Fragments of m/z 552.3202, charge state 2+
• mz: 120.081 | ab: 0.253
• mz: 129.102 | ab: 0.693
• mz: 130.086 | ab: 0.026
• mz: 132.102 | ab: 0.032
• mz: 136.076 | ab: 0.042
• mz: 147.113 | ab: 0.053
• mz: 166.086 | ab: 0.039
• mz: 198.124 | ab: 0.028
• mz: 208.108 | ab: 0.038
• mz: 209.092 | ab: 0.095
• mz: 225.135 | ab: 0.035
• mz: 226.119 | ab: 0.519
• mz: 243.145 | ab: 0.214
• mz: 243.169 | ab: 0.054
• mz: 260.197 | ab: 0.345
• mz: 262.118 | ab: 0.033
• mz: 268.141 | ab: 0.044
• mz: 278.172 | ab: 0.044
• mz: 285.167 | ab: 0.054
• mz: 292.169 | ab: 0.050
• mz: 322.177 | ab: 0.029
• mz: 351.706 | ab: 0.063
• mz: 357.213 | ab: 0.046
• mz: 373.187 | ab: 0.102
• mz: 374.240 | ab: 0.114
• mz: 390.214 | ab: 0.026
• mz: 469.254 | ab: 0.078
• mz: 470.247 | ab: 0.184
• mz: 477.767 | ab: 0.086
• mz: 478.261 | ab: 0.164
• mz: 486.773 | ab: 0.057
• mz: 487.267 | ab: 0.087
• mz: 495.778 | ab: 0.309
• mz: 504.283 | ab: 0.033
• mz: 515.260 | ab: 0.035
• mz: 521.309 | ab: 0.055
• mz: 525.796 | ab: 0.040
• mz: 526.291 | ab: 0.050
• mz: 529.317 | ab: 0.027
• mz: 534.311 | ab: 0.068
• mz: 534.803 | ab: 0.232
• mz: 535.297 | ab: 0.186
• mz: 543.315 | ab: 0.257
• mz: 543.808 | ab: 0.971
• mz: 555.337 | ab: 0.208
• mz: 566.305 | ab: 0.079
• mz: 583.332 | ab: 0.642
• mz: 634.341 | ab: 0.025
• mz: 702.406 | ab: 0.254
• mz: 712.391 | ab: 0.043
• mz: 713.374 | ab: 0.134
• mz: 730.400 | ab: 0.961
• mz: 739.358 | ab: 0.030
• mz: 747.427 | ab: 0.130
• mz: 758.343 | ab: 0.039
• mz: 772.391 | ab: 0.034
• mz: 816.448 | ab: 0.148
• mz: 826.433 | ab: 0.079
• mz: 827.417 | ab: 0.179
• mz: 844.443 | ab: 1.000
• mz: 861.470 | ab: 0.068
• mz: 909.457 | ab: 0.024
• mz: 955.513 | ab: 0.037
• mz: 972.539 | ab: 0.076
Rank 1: QRANLFNKL (very high, 99%)
Formula: C49H82N16O13 | Theoretical neutral mass: 1102.6247 Da | Intensity explained: 68% | Backbone bonds with an ion: 6 of 8 | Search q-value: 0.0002 | Protein: Apolipoprotein B-100 (APOB, P04114) | Location: 343-351 | Measured neutral mass: 1102.626 Da | Residues whose order the peaks leave open: Q1-R2, A3-N4
Fragment assignments: Imm-F (120.081) | y1 (132.102) | int NK (243.145) | y2-NH3 (243.169) | y2 (260.197) | int FN (262.118) | b2-NH3 (268.141) | b2 (285.167) | b5^2 (292.169) | y3-NH3 (357.213) | y3 (374.240) | int FNK (390.214) | b4 (470.247) | b8-H2O^2 (477.767) | b8-NH3^2 (478.261) | b8^2 (486.773) | y4-NH3 (504.283) | y4 (521.309) | precursor-H2O^2 (543.315) | precursor-NH3^2 (543.808) | a5 (555.337) | b5-NH3 (566.305) | b5 (583.332) | a6 (702.406) | b6-H2O (712.391) | b6-NH3 (713.374) | b6 (730.400) | a7 (816.448) | b7-H2O (826.433) | b7-NH3 (827.417) | b7 (844.443) | b8-NH3 (955.513) | b8 (972.539)

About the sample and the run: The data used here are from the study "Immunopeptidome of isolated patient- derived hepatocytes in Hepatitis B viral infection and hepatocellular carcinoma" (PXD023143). The sample was obtained from Homo sapiens. The sample: extract: HLA-I bound peptides (immunoprecipitation). Was there a digestion step? No, the peptides were measured without protease treatment. Mass spectrometer: Orbitrap Fusion Lumos. Fragmentation method: HCD.